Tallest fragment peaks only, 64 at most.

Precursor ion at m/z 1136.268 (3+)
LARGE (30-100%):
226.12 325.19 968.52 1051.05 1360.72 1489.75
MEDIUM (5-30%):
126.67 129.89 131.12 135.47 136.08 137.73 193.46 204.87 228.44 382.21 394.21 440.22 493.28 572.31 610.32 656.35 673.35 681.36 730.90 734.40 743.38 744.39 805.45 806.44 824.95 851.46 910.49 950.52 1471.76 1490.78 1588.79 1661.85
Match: SKLEFSIYPAPQVSTAVVEPYNSILTTHTTL (prob. 0.90)
Mods: none; Elemental formula: C156H244N36O49; Monoisotopic mass: 3405.7708 Da; Bonds covered: 9 of 30; Observed mass: 3405.782 Da; Stretches of unproven order: S1-I7, P9-Q12, S14-T15, A16-V18, P20-L25, T27-L31
What each peak is:
1360.72,y12
968.52,b8
325.19,int. PQV
1489.75,y13
226.12,int. PQ
681.36,b12(2+)
1471.76,y13-H2O
730.90,b13(2+)
394.21,int. PAPQ
673.35,y6
805.45,b7
950.52,b18-H2O(2+)
851.46,b16-H2O(2+)
493.28,int. PAPQV
824.95,b15(2+)
136.08,Y immonium
572.31,y5

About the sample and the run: Sampled organism(s): Homo sapiens. Precursor fragmentation: HCD.